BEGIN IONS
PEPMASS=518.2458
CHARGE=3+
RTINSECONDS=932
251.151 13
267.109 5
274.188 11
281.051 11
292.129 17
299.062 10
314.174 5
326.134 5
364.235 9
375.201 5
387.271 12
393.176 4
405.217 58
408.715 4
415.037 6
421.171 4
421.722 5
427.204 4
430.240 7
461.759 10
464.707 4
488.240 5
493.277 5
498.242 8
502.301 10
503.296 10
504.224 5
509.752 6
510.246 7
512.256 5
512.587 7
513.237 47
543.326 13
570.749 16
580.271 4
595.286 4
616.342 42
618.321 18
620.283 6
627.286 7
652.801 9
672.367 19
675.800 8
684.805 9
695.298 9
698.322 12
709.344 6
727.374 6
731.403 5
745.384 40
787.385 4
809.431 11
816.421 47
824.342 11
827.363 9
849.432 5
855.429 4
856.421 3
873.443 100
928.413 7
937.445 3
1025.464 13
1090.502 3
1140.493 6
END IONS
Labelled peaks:
y_3 +HRD	427.204
y_4 +A	498.242
y_5 +E	627.286
y_6 +A	698.322
y_7 +E	827.363
y_8 +T	928.413
y_8 2+	464.707
y_9 +P	1025.464
y_9 2+	513.237
y_10 +D	1140.493
y_10 2+	570.749
y_11 2+ +V	620.283
y_12 2+ +E	684.805
b_3 +AIE	314.174
y_12-H2O 2+	675.800
Proposed sequence: AIEVDPTEAEAHRD - 99%
Mods: none; Monoisotopic mass: 1551.7165 Da; Share of listed intensity explained: 20%; Cleavages seen: 10 of 13; From protein: Tetratricopeptide repeat protein (MXAN_3218, Q1D7F6); Species: Myxococcus xanthus; Measured neutral mass: 1551.716 Da; Peptide ends: one end was not made by the enzyme; Residues the ladder does not order: A1-I2, H12-D14

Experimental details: The material is from Myxococcus xanthus DK 1622. The protease here was trypsin. Instrument: Orbitrap Exploris 480; fragmentation: HCD.